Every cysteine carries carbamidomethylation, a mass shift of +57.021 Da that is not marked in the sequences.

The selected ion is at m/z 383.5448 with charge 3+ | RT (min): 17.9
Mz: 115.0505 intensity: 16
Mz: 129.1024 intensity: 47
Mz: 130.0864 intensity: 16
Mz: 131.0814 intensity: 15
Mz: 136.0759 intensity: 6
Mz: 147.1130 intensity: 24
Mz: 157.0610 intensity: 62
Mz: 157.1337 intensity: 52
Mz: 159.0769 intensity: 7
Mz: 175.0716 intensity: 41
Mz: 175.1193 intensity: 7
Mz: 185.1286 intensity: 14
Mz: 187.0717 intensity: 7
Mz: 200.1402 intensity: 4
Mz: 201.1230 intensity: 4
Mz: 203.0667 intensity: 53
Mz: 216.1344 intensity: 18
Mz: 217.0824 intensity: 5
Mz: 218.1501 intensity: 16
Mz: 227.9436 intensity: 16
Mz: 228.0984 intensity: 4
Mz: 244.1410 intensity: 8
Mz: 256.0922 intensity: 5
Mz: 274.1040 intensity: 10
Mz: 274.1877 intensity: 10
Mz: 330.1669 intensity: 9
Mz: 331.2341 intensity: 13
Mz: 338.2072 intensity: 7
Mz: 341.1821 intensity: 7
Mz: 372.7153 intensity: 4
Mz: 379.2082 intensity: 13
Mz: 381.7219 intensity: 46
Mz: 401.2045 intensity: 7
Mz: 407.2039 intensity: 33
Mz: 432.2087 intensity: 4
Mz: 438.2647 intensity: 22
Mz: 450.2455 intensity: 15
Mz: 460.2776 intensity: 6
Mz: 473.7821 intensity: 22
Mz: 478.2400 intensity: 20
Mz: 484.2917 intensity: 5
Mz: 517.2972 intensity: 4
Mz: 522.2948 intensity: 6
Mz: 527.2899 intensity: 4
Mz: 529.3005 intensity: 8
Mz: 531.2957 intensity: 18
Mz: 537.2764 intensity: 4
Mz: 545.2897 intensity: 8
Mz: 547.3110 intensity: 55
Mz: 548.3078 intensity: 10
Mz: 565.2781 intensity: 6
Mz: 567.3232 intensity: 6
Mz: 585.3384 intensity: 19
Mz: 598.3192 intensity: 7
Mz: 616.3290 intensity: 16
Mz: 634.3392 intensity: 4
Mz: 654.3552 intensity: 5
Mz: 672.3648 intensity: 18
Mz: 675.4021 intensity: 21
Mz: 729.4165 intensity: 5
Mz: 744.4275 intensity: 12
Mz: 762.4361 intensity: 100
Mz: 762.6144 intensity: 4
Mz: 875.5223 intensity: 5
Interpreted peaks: 147.1130 = y1 | 218.1501 = y2 | 331.2341 = y3 | 460.2776 = y4 | 547.3110 = y5 | 675.4021 = y6 | 338.2072 = y6++ | 762.4361 = y7 | 381.7219 = y7++ | 875.5223 = y8 | 438.2647 = y8++ | 473.7821 = y9++ | 531.2957 = y10++ | 203.0667 = b2 | 274.1040 = b3 | 129.1024 = y1-H2O | 130.0864 = y1-NH3 | 200.1402 = y2-H2O | 201.1230 = y2-NH3 | 529.3005 = y5-H2O | 744.4275 = y7-H2O | 372.7153 = y7-H2O++ | 522.2948 = y10-H2O++ | 256.0922 = b3-H2O | 175.0716 = a2 | 157.1337 = internal AI-CO | 159.0769 = internal DA-CO | 185.1286 = internal AI | 187.0717 = internal DA | 216.1344 = internal SK | 217.0824 = internal SE | 330.1669 = internal SEL | 401.2045 = internal SELA | 432.2087 = internal SKSE
Sequences that fit:
1. SDAISKSELAK, 0.99
Modified residues: none
Monoisotopic mass: 1147.6085 Da
Explained intensity: 66%
Cleavages seen: 10 of 10
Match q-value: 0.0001
From protein: Septin-6 (Septin6, Q9R1T4)
Residues: 186-196

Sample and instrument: Organisms in this study: Mus musculus and Heterocephalus glaber. The sample: extract: in-gel tryptic digest. Proteolytic enzyme: trypsin. Instrument = Orbitrap Exploris 480; fragmentation = HCD.